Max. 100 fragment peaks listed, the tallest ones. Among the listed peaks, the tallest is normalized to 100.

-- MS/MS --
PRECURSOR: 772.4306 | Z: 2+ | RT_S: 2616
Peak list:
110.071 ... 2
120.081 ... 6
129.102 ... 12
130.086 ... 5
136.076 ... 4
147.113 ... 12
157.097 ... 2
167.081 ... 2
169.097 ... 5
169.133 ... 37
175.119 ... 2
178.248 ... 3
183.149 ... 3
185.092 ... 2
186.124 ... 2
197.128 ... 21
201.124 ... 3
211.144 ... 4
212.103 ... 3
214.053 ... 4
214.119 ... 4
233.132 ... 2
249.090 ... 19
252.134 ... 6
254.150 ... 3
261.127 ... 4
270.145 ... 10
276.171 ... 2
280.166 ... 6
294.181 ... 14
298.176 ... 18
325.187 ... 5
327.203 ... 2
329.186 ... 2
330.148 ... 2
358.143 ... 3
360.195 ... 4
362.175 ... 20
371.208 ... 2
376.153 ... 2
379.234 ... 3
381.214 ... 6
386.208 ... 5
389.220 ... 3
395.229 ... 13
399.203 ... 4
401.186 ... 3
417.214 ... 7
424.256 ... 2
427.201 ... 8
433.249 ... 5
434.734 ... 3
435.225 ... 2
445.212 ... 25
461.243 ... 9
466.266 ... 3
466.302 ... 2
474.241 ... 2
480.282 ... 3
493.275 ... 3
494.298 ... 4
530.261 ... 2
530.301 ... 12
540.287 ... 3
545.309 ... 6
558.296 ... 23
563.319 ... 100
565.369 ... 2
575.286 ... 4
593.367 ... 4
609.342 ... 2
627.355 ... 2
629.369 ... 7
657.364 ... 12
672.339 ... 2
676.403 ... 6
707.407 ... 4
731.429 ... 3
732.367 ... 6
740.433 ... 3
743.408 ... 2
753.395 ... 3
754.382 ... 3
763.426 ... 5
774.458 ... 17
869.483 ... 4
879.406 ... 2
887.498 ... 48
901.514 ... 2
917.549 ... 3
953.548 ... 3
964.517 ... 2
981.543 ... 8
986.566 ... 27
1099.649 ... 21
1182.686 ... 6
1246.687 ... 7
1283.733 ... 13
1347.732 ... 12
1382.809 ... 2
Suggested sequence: PVTM(ox)LVNPLPATFK [0.99]
Chemical formula: C72H118N16O19S
Monoisotopic mass: 1542.8480 Da
Precursor neutral mass: 1542.847 Da
Order taken from the database: P1-V2, N7-P8
Peak labels: 120.081 = imm. F | 129.102 = y1-H2O | 130.086 = y1-NH3 | 147.113 = y1 | 169.097 = PA internal | 169.133 = a2 | 183.149 = PL-CO internal | 186.124 = VN-CO internal | 197.128 = b2 | 201.124 = VT internal | 211.144 = PL internal | 212.103 = NP internal | 214.119 = VN internal | 233.132 = M(ox)L-CO internal | 249.090 = TM(ox) internal | 252.134 = PAT-H2O internal | 261.127 = M(ox)L internal | 270.145 = PAT internal | 276.171 = y2-H2O | 280.166 = b3-H2O | 294.181 = y2 | 298.176 = b3 | 325.187 = NPL internal | 327.203 = LVN internal | 360.195 = M(ox)LV internal | 362.175 = TM(ox)L internal | 379.234 = PLPA internal | 381.214 = b4-CH4SO | 395.229 = y3 | 417.214 = a4 | 424.256 = LVNP internal | 427.201 = b4-H2O | 445.212 = b4 | 461.243 = VTM(ox)L internal | 466.266 = y4 | 474.241 = M(ox)LVN internal | 480.282 = PLPAT internal | 494.298 = b5-CH4SO | 530.301 = a5 | 540.287 = b5-H2O | 545.309 = y5-H2O | 558.296 = b5 | 563.319 = y5 | 593.367 = b6-CH4SO | 629.369 = a6 | 657.364 = b6 | 676.403 = y6 | 707.407 = b7-CH4SO | 740.433 = parent-CH4SO++ | 753.395 = b7-H2O | 754.382 = b7-NH3 | 763.426 = parent-H2O++ | 869.483 = y8-H2O | 887.498 = y8 | 917.549 = b9-CH4SO | 953.548 = a9 | 964.517 = b9-NH3 | 981.543 = b9 | 986.566 = y9 | 1099.649 = y10 | 1182.686 = y11-CH4SO | 1246.687 = y11 | 1283.733 = y12-CH4SO | 1347.732 = y12 | 1382.809 = y13-CH4SO

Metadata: Biological source: Prevotella intermedia ATCC 25611 = DSM 20706. Conditions of this sample: strain: ATCC 25611. Digestion protease: trypsin. Acquired on Orbitrap Fusion Lumos.